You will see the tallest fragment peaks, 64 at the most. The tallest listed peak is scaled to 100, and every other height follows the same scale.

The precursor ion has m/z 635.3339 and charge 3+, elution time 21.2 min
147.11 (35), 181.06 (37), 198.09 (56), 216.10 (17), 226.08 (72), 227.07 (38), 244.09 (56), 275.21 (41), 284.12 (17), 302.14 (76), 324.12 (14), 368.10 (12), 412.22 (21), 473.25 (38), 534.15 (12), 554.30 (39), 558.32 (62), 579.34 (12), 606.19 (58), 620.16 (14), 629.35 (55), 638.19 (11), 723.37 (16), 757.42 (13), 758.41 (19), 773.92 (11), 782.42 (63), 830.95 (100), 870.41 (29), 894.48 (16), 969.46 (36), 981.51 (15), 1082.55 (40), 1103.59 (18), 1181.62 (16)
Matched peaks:
* 147.11 = y1
* 275.21 = y2
* 558.32 = y5
* 629.35 = y6
* 757.42 = y7
* 894.48 = y8
* 981.51 = y9
* 1082.55 = y10
* 1181.62 = y11
* 782.42 = y15(2+)
* 830.95 = y16(2+)
* 554.30 = y16(3+)
* 244.09 = b2
* 723.37 = b7
* 773.92 = y15-NH3(2+)
* 226.08 = b2-H2O
* 227.07 = b2-NH3
* 324.12 = b3-NH3
* 216.10 = a2
* 284.12 = internal-PGE
* 412.22 = internal-PGEK
* 579.34 = internal-PPSVVV
Best match: QDPPSVVVTSHQAPGEKK (0.99)
Chemical formula: C82H134N24O28 | Monoisotopic mass: 1902.9799 Da | Share of listed intensity explained: 65% | Bonds covered: 11 of 17 | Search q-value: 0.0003 | From protein: Zinc-alpha-2-glycoprotein (AZGP1, P25311) | Position in protein: 204-221 | Stretches of unproven order: Q1-D2, P4-V7, P14-E16

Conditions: The biological source of the sample is Homo sapiens. Sample conditions: material: depleted plasma; treatment: adalimumab; clinical group: axial spondyloarthritis, non-responder. Protease for the digest: trypsin. Recorded on Q Exactive HF.